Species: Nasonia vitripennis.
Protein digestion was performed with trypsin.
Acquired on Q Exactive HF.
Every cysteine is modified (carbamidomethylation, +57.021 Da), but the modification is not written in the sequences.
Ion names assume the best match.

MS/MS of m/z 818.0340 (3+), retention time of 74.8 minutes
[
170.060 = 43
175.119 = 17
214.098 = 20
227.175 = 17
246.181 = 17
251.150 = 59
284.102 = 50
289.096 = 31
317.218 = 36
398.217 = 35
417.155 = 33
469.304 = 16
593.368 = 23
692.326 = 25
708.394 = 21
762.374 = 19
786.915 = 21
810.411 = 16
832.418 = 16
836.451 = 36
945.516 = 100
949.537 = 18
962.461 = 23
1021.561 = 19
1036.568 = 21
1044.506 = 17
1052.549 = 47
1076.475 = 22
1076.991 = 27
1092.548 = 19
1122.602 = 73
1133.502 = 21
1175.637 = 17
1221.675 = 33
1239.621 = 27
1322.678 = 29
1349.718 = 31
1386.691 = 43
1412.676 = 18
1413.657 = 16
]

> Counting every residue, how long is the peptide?
The peptide is 20 residues long.

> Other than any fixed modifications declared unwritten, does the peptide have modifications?
Yes, this peptide carries oxidation on M11.

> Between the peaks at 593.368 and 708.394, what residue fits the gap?
Gap 115.026: aspartate (D), residue mass 115.027.

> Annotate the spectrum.
246.181 (y2), 317.218 (y3), 593.368 (y5), 708.394 (y6), 836.451 (y7), 949.537 (y8), 1036.568 (y9), 1412.676 (y12), 1076.475 (y18²⁺), 1133.502 (y19²⁺), 284.102 (b2-NH3)

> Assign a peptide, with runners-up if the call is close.
1. WNCDDVHINDM(ox)SLQDYIAVK | very strong, 99%

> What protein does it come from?
Small ribosomal subunit protein uS7 domain-containing protein (100114592, A0A7M7Q4S7), residues 47 to 66.